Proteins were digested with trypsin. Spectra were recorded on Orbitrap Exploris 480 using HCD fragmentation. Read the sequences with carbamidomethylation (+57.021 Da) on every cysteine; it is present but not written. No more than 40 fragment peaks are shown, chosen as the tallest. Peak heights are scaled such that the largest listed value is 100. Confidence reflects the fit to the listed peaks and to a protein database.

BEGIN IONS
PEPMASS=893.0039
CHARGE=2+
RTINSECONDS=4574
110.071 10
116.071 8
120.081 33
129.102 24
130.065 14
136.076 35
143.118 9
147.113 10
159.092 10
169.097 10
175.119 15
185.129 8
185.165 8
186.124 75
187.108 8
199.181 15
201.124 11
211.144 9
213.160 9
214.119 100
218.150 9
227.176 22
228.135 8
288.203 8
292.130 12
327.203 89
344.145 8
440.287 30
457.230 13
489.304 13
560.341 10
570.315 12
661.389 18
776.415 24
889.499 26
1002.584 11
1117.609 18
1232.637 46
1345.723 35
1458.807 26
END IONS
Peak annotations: 147.113 = y_1 +K, 218.150 = y_2 +A, 489.304 = y_5 +GTI, 560.341 = y_6 +A, 661.389 = y_7 +T, 776.415 = y_8 +D, 889.499 = y_9 +I, 1002.584 = y_10 +I, 1117.609 = y_11 +D, 1232.637 = y_12 +D, 1345.723 = y_13 +I, 1458.807 = y_14 +L, 214.119 = b_2 +NV, 327.203 = b_3 +I, 440.287 = b_4 +L, 129.102 = y_1-H2O, 201.124 = y_2-NH3, 186.124 = a_2, 185.129 = IA internal, 185.165 = VI-CO internal, 199.181 = IL-CO internal, 213.160 = VI internal, 227.176 = IL internal, 344.145 = IDD internal, 457.230 = LIDD internal
Proposed sequence: NVILIDDIIDTAGTIAK
ID confidence: near certain, 99%
Calculated mass: 1783.9931 Da; Matched intensity: 77%; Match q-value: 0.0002; Precursor neutral mass: 1783.993 Da; Residues whose order the peaks leave open: N1-V2, G13-I15